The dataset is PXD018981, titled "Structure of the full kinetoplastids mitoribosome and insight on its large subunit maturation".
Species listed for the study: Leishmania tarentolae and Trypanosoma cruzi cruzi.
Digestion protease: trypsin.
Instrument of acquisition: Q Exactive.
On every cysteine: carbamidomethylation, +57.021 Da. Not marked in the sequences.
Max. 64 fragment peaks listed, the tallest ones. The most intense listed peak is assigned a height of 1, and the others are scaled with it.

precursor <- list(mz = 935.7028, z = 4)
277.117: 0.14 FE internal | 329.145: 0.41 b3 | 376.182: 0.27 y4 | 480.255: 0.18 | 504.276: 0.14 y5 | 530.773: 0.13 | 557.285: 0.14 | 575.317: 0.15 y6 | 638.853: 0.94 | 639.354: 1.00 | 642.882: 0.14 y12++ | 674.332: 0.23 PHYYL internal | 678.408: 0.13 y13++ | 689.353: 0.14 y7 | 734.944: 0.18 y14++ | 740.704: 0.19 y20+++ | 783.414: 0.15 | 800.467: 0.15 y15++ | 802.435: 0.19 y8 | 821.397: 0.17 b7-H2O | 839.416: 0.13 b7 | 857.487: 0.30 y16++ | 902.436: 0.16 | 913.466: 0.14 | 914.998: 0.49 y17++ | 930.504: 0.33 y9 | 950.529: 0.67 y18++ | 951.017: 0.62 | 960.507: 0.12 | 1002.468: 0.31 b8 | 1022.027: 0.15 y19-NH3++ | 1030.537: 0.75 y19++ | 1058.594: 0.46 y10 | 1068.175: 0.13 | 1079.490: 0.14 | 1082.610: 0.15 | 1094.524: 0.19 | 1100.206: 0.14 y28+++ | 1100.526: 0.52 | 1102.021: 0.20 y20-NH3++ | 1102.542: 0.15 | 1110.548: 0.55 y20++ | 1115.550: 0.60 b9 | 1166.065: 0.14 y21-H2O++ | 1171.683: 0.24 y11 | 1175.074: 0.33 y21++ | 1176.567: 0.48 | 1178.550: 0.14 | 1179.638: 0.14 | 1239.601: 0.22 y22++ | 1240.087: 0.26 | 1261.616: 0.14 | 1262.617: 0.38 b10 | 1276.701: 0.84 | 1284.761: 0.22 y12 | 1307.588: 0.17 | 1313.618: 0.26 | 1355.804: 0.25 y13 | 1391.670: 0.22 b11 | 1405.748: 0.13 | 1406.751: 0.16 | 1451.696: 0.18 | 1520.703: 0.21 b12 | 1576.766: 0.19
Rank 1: NVDIPHYYLFEECCADNMLALIKQLNAKGDGK, firm
Elemental formula: C164H255N43O51S3 | Calculated monoisotopic mass: 3738.7844 Da | Explained intensity: 56% | Observed mass: 3738.782 Da | Order not shown by the fragments: N1-D3, P5-Y7, G29-K32